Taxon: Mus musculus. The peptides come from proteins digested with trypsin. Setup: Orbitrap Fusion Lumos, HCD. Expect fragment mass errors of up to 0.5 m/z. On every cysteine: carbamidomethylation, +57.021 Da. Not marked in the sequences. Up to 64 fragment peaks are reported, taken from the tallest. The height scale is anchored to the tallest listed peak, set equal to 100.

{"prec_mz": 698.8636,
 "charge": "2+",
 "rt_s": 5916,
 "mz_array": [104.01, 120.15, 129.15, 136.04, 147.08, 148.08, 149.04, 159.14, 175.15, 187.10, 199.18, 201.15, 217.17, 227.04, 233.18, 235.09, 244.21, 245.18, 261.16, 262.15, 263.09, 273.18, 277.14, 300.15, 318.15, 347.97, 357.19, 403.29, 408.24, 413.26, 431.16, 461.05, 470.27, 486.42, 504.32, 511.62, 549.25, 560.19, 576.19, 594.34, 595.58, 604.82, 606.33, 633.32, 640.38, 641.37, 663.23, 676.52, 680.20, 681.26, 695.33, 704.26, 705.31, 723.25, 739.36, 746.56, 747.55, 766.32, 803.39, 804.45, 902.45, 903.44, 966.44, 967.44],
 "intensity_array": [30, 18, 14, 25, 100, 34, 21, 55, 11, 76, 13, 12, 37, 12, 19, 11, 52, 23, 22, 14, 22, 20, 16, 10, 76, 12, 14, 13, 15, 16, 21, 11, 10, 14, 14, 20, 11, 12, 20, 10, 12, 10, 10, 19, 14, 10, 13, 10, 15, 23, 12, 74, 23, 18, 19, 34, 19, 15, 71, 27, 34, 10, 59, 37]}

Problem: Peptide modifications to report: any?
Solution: Yes, list oxidation on M9.

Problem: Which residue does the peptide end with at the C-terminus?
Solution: K = lysine.

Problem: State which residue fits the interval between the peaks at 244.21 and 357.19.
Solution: The gap equals 112.98 and corresponds to leucine or isoleucine (L/I), which has a residue mass of 113.08.

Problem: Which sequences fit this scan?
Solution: SVMLYVAEM(ox)IPK (99%)

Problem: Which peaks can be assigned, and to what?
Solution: 104.01 imm(M) | 129.15 y1-H2O | 136.04 imm(Y) | 147.08 y1 | 159.14 a2 | 187.10 b2 | 244.21 y2 | 300.15 b3-H2O | 318.15 b3 | 357.19 y3 | 403.29 a4 | 413.26 b4-H2O | 431.16 b4 | 504.32 y4 | 576.19 b5-H2O | 594.34 b5 | 633.32 y5 | 704.26 y6 | 705.31 y6 isotope | 803.39 y7 | 804.45 y7 isotope | 966.44 y8 | 967.44 y8 isotope

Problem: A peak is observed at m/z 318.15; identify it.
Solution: The peak at m/z 318.15 comes from b3, that is, the first 3 residues (SVM), charge 1+.

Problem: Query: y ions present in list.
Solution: y1, y2, y3, y4, y5, y6, y7 and y8.

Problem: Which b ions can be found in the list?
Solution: b2, b3, b4 and b5.

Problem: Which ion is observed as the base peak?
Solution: Ion y1 is the peak at m/z 147.08: the last residue (K), charge 1+.